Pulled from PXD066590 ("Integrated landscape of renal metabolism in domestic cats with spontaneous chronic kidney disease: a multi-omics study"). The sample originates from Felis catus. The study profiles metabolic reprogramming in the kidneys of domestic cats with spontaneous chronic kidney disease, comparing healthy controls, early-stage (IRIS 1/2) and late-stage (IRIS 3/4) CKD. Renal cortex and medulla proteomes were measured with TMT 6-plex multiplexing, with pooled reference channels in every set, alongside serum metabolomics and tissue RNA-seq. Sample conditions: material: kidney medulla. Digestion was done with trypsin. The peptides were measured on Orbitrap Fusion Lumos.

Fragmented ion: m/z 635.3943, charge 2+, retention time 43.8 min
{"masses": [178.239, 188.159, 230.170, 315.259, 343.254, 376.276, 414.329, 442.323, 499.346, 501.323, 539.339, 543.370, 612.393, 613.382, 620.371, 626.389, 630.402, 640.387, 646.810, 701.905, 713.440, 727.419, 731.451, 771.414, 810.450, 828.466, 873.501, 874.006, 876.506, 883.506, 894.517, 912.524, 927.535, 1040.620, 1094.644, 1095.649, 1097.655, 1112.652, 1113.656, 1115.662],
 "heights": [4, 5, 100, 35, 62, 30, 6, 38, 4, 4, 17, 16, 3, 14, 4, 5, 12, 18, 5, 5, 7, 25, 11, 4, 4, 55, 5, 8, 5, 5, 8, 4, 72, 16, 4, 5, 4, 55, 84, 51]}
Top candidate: [TMT6plex]-IVTSTYK[TMT6plex], 99%
Elemental formula: C53[13C]8H102N10[15N]2O16
Theoretical neutral mass: 1268.7746 Da
Intensity explained: 65%
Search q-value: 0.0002
Source protein: cathepsin X (CTSZ, A0ABI7WAH0)
Protein positions: 330-336
Taxon: Felis catus
Residues whose order the peaks leave open: none
Marked peaks: 376.276 y1 | 539.339 y2 | 640.387 y3 | 727.419 y4 | 828.466 y5 | 927.535 y6 | 343.254 b1 | 442.323 b2 | 543.370 b3 | 630.402 b4 | 731.451 b5 | 894.517 b6 | 810.450 y5-18 | 612.393 b4-18 | 713.440 b5-18 | 876.506 b6-18 | 315.259 a1 | 414.329 a2 | 626.389 precursor-18(2+) | 230.170 cleaved tag